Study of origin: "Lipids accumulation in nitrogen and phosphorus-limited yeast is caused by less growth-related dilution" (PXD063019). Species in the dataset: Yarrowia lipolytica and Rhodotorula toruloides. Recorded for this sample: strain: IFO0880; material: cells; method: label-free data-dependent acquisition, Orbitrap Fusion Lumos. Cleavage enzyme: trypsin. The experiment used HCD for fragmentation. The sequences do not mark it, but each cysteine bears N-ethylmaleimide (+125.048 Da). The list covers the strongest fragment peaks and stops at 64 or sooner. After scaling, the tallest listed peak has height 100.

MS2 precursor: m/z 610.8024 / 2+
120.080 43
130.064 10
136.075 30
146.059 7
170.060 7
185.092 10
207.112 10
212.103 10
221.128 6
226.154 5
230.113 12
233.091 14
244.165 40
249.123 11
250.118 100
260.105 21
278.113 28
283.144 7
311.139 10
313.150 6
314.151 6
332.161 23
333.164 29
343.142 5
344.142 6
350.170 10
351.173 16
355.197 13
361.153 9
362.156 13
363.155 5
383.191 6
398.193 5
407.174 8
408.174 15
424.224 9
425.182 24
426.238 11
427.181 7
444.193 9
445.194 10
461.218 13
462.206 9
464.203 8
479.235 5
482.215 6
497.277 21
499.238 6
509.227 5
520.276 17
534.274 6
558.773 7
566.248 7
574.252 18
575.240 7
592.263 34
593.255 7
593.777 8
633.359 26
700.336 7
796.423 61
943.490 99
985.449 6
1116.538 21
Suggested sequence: NYFYLFEPK (very high, 99%)
Chemical formula: C62H81N11O15 | Share of listed intensity explained: 53% | Backbone bonds with an ion: 5 of 8 | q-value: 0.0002 | Neutral mass: 1219.590 Da | Residues the ladder does not order: N1-Y2, F6-E7, P8-K9
Explained peaks: {"imm. F": 120.08, "imm. Y": 136.08, "y2-H2O": 226.15, "y2": 244.17, "a2": 250.12, "b2-H2O": 260.11, "b2": 278.11, "int. YF-CO": 283.14, "int. YF": 311.14, "y3-H2O": 355.20, "b3-H2O": 407.17, "int. FYL": 424.22, "b3": 425.18, "y4": 520.28, "y5": 633.36, "y6": 796.42, "y7": 943.49}